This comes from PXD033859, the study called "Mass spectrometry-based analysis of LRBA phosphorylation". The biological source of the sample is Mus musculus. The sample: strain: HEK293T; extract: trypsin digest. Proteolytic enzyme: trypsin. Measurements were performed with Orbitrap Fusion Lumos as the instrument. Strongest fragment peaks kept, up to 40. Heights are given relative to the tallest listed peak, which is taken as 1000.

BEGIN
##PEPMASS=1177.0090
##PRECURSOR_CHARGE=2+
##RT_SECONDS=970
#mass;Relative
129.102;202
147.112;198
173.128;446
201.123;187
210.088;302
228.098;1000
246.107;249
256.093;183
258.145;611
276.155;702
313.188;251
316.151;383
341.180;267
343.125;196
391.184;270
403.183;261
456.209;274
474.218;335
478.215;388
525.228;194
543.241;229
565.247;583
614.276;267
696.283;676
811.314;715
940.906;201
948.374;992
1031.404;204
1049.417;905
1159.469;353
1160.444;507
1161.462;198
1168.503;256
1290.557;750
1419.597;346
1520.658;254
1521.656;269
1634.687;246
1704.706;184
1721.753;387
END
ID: ASSIDSASNTELQTHDMSSDEK (secure)
Modified residues: none | Formula: C92H149N27O43S | Monoisotopic mass: 2352.0023 Da | Bonds covered: 16 of 21 | Observed mass: 2352.003 Da | Order not fixed by the main ion series: A1-S3, I4-D5, S6-A7, L12-Q13
Peak assignments:
* 129.102 = y1-H2O
* 147.112 = y1
* 173.128 = int SI-CO
* 201.123 = int SI
* 228.098 = b3-H2O
* 246.107 = b3
* 258.145 = y2-H2O
* 276.155 = y2
* 316.151 = int SID
* 341.180 = b4-H2O
* 391.184 = y3
* 403.183 = int SSID
* 456.209 = b5-H2O
* 474.218 = b5
* 478.215 = y4
* 543.241 = b6-H2O
* 565.247 = y5
* 614.276 = b7-H2O
* 696.283 = y6
* 811.314 = y7
* 948.374 = y8
* 1031.404 = y9-H2O
* 1049.417 = y9
* 1159.469 = y10-H2O
* 1160.444 = y10-NH3
* 1168.503 = p-NH3++
* 1290.557 = y11
* 1419.597 = y12
* 1520.658 = y13
* 1521.656 = y13 iso1
* 1634.687 = y14
* 1704.706 = y15-NH3
* 1721.753 = y15